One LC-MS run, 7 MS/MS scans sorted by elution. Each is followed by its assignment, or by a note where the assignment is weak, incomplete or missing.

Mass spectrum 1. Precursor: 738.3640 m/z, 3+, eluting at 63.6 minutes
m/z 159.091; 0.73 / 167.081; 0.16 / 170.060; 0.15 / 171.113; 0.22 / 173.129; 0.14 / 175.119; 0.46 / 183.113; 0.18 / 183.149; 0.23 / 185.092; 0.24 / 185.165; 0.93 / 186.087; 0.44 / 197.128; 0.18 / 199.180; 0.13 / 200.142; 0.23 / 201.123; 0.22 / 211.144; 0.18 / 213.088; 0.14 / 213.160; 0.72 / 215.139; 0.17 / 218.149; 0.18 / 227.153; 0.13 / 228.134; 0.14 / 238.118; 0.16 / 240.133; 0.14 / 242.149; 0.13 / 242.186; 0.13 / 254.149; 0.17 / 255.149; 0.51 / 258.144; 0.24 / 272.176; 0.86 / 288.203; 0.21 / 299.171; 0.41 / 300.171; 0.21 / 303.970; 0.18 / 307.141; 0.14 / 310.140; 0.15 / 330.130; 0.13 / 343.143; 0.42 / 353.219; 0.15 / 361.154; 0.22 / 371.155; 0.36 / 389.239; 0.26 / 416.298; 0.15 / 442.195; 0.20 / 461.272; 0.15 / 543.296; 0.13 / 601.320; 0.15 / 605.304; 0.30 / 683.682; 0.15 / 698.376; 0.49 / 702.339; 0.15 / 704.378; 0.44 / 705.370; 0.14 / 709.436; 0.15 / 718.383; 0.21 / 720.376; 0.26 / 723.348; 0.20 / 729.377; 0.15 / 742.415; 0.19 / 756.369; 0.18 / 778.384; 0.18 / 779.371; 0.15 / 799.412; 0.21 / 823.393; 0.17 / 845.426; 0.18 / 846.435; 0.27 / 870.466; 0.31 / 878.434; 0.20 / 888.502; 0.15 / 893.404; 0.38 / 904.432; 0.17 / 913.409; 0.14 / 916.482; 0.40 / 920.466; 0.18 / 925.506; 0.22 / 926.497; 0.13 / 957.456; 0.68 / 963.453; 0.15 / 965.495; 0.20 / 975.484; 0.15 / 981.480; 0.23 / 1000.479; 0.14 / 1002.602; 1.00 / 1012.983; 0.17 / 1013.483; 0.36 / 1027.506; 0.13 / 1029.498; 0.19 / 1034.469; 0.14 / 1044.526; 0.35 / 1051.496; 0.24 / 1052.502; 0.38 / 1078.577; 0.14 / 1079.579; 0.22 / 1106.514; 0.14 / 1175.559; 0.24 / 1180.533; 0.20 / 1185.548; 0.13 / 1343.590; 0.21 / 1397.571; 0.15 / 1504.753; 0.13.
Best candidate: WLKDDVLYETETPPDLEK, carrying a sodium ion in place of a proton (+21.982 Da) at an undetermined site
Match confidence: 90%
Alternative assignments: n/a
Interpreted peaks: a2 (272.18); imm W (159.09); y16 2+ (957.46); y6 (698.38); y15 2+ (893.40); b7 (870.47); y3 (389.24); y2-H2O (258.14); y11 (1343.59); y7 (799.41); b2 (300.17); y10 (1180.53); y9 (1029.50); y13 2+ (778.38); y5 (601.32); internal PPD (310.14); b4 (543.30); internal DDV (330.13)

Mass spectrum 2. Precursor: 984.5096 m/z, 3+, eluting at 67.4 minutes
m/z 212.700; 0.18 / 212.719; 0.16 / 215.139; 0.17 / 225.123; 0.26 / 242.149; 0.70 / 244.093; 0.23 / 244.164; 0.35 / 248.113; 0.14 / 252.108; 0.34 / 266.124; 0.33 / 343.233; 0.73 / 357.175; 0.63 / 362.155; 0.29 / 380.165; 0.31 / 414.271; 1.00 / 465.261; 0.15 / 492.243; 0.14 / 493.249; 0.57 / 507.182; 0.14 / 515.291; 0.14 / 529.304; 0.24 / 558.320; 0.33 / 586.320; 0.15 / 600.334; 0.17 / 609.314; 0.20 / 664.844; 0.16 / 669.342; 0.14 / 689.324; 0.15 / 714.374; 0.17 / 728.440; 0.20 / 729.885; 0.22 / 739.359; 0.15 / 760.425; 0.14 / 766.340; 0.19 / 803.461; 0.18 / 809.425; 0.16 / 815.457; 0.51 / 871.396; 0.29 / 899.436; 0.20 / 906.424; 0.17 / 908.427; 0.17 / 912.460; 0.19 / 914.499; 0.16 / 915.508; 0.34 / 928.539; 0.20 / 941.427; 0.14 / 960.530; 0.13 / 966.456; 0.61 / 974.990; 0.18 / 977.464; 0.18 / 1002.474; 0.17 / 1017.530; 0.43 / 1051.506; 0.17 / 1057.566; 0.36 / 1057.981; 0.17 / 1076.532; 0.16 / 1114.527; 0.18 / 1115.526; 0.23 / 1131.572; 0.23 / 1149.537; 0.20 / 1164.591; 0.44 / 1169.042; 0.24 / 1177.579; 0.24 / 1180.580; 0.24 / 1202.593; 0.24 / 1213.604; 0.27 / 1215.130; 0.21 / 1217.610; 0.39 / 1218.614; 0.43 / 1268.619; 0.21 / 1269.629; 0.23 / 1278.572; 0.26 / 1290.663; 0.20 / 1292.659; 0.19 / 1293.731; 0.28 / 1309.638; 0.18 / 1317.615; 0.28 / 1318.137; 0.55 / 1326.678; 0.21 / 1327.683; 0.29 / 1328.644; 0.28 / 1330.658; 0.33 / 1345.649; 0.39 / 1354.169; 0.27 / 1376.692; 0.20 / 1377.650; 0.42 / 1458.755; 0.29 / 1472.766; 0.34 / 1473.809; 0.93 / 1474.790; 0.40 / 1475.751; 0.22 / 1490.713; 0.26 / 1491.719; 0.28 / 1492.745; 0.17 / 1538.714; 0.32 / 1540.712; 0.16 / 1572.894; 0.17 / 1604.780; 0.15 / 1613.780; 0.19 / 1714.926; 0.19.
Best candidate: LQDYTGVEKDEVILQC[Carbamidomethyl]EISKADAPVK isolated at M+3
Match confidence: 99%
Alternative assignments: n/a
Interpreted peaks: y4 (414.27); y3 (343.23); b2 (242.15); b3 (357.18); y8 (815.46); y21 2+ (1164.59); y11 isotope (1218.61); b12 (1377.65); y24-NH3 2+ (1345.65); y11 (1217.61); y12-H2O (1327.68); y13 (1458.76); y12-NH3 (1328.64); b13 isotope (1491.72); y24 2+ (1354.17); b2-NH3 (225.12); b13 (1490.71); b11 (1278.57); y5 (529.30); y13 2+ (729.89); y22 2+ (1215.13); y11 2+ (609.31); b10 (1149.54); y7 (728.44); y9 (928.54); b17-NH3 2+ (1002.47); y6 (600.33); b8 (906.42); b12 2+ (689.32)

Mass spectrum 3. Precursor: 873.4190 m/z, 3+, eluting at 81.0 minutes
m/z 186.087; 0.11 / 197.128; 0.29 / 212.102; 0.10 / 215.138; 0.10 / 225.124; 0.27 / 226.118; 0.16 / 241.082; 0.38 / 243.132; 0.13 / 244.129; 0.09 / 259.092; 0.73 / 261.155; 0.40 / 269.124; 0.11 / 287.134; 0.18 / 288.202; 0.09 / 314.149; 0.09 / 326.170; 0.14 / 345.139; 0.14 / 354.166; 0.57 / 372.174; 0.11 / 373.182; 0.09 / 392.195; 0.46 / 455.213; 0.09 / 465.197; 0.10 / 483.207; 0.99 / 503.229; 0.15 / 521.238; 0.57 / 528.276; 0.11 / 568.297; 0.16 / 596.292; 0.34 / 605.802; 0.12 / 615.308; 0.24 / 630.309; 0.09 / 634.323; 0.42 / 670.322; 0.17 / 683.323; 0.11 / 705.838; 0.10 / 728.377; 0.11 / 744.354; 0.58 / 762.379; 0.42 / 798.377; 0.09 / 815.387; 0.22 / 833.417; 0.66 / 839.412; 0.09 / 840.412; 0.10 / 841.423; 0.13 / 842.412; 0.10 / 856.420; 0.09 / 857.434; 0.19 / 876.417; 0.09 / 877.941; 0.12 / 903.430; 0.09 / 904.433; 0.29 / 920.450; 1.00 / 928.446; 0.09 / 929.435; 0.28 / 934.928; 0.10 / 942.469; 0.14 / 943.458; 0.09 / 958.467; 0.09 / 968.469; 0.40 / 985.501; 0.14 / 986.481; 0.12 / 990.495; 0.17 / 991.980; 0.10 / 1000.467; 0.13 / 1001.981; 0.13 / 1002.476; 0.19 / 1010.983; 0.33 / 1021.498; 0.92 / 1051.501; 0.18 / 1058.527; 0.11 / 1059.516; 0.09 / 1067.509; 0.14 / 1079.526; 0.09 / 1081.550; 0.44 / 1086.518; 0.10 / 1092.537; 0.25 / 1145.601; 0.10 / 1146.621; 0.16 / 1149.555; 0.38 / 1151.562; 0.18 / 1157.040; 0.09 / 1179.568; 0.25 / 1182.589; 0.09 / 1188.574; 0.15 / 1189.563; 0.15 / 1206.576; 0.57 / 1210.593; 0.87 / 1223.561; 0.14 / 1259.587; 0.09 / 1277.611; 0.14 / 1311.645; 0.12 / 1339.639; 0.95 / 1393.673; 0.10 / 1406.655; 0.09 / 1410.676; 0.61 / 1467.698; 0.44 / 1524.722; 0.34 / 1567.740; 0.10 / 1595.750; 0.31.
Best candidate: none found

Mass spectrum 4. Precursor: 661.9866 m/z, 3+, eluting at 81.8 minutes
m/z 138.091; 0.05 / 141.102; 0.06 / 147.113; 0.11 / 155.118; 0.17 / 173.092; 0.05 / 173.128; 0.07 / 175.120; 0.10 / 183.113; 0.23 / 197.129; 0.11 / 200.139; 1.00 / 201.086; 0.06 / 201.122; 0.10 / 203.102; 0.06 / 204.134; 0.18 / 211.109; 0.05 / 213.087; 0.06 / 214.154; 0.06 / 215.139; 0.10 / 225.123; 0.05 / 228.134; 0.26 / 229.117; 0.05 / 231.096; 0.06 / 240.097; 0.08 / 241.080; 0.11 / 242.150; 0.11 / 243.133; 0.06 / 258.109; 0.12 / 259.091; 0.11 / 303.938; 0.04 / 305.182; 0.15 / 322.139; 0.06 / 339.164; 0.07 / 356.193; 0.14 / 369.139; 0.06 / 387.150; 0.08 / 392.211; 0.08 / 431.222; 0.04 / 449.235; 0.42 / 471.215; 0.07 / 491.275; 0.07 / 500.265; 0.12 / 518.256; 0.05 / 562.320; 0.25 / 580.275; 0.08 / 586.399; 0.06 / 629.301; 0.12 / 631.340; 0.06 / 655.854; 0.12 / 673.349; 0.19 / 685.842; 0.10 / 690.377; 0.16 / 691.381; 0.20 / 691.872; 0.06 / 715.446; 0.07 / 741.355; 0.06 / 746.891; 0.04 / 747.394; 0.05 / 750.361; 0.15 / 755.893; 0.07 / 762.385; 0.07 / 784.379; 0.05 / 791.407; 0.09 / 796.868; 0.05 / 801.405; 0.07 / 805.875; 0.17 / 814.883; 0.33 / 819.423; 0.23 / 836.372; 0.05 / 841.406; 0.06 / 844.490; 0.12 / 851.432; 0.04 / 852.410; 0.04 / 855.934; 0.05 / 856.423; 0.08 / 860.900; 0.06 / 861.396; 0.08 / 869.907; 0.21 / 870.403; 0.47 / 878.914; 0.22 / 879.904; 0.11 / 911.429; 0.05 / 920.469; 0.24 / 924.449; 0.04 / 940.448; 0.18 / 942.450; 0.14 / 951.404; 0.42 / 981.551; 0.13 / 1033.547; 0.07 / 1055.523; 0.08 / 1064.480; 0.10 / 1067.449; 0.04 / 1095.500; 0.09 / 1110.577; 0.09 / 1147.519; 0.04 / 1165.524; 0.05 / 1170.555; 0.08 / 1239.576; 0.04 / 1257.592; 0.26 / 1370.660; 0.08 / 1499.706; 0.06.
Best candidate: NLQEEISDLTEQLGSTGK and a sodium ion in place of a proton (+21.982 Da), position not fixed by the fragments
Match confidence: 90%
Alternative assignments: n/a
Interpreted peaks: a2 (200.14); y16-NH3 2+ (870.40); b8 (951.40); y5 (449.24); y15 2+ (814.88); b2 (228.13); y12 (1257.59); y6 (562.32); y9 (920.47); y8 (819.42); internal IS-H2O (183.11); y16 2+ (878.91); y16-H2O 2+ (869.91); y7-NH3 (673.35); y2 (204.13); y15-H2O 2+ (805.88); y7 (690.38); y3 (305.18); y14 2+ (750.36); b3 (356.19); internal QE (258.11); y12 2+ (629.30); internal LQ (242.15); internal EE-H2O (241.08); internal EE (259.09); y1 (147.11); internal LT-H2O (197.13); b9 (1064.48); internal IS (201.12); y13 2+ (685.84); internal LT (215.14); internal QEE (387.15); y13 (1370.66); y11 (1170.56); internal QE-H2O (240.10); y4 (392.21); internal IS-CO (173.13); y10 (1033.55); b3-NH3 (339.16); y8-H2O (801.41); internal TE (231.10); y14-H2O 2+ (741.36); internal EI (243.13); internal LQ-CO (214.15); internal QEE-H2O (369.14); y14 (1499.71); internal TE-CO (203.10); internal TE-H2O (213.09); y5 2+ (225.12); b10 (1165.52); b2-NH3 (211.11); b10-H2O (1147.52); y12-H2O (1239.58); y5-H2O (431.22)

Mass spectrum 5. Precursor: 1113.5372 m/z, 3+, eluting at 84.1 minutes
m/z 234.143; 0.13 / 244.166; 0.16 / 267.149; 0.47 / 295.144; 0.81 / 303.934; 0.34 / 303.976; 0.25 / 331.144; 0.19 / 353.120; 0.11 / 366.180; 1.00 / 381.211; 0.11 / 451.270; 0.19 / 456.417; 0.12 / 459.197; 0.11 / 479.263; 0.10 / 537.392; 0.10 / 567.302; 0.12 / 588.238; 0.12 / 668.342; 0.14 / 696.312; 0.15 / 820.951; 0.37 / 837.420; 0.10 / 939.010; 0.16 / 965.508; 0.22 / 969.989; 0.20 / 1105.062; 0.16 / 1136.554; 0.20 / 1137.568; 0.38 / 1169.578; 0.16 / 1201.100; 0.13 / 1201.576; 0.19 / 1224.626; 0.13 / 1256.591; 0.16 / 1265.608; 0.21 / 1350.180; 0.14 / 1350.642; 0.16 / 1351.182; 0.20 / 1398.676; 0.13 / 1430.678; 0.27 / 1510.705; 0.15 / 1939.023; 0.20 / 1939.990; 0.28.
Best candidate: FFAIC[Carbamidomethyl]GLQ[Deamidated]EGFEPFAINM[Oxidation]QRPVTTWFSK
Match confidence: 60%
Alternative assignments: FFAIC[Carbamidomethyl]GLQEGFEPFAIN[Deamidated]M[Oxidation]QRPVTTWFSK, probability 20%; FFAIC[Carbamidomethyl]GLQEGFEPFAINM[Oxidation]Q[Deamidated]RPVTTWFSK, probability 10%
Interpreted peaks for the first candidate: b3 (366.18); b2 (295.14); a2 (267.15); y24 2+ (1430.68); y8 (965.51); y21 2+ (1265.61); y16 (1939.02); y19 2+ (1136.55); y16 2+ (969.99); internal IC[Carbamidomethyl]G (331.14); a4 (451.27); y21-H2O 2+ (1256.59); y23 2+ (1350.64); b6 (696.31); y5 (668.34); y24-CH4SO 2+ (1398.68); y2 (234.14); y20 2+ (1201.10); y4 (567.30); y3 (381.21); b4 (479.26)

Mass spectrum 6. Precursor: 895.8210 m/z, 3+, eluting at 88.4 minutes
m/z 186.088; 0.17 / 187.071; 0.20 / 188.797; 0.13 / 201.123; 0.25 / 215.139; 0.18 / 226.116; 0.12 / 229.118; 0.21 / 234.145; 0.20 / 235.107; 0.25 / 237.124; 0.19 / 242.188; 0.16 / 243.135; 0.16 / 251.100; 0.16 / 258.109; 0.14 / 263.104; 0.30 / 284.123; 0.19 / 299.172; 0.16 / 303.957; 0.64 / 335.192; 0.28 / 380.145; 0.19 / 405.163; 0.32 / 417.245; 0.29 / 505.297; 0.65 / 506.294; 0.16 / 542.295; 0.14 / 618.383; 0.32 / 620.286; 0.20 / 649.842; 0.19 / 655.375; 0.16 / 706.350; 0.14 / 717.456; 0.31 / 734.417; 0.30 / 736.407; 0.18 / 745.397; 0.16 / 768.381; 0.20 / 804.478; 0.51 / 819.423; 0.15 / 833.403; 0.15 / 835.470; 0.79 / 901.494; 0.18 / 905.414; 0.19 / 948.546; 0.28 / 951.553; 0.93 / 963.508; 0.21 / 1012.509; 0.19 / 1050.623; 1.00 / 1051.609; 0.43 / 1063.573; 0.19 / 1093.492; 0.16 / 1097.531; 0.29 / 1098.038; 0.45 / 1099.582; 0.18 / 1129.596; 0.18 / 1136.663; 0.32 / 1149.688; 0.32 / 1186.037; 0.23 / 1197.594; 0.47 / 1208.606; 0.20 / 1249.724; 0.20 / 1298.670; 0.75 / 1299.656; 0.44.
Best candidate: YTLTVKDAALSDAGEVVFSVLGLTSK isolated at M+1
Match confidence: 90%
Alternative assignments: n/a
Interpreted peaks: y10 (1050.62); y9 (951.55); y5 (505.30); y8 (804.48); y6 (618.38); y11 (1149.69); y7 (717.46); y3 (335.19); b9 (963.51); b15 2+ (768.38); y2 (234.15); a2 (237.12); internal DAA (258.11)

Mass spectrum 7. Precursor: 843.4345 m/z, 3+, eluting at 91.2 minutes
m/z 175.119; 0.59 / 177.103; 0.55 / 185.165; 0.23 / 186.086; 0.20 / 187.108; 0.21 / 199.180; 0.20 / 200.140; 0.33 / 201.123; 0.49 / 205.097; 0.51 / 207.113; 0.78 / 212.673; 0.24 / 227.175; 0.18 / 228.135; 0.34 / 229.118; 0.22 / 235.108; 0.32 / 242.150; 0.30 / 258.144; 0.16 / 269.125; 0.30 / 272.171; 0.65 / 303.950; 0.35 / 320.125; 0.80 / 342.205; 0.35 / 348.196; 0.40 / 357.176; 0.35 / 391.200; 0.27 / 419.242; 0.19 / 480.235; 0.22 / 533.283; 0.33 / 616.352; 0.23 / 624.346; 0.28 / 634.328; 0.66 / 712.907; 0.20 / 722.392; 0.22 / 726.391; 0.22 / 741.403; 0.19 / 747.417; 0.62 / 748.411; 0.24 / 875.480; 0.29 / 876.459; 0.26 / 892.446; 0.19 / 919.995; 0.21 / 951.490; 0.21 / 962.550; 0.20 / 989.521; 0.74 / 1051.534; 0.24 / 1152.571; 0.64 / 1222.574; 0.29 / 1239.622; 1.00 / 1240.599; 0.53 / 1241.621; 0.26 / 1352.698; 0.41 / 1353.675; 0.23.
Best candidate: GFDVSSILDLQLSYNQLTNFPR isolated at M+1
Match confidence: 99%
Alternative assignments: n/a
Interpreted peaks: y10 (1239.62); b3 (320.13); y8 (989.52); y5 (634.33); y2 (272.17); y9 (1152.57); y6 (747.42); y1 (175.12); a2 (177.10); b2 (205.10); internal SI (201.12); y11 (1352.70); internal DLQ (357.18); internal ILD (342.21); y4 (533.28); internal LQ (242.15); y10-NH3 (1222.57); y7 (875.48); internal LD (229.12); internal VS (187.11); internal IL-CO (199.18); y3 (419.24); internal IL (227.18)

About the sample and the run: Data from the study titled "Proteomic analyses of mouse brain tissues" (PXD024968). Species: Mus musculus. The peptides come from proteins digested with trypsin. Setup: Q Exactive HF, HCD.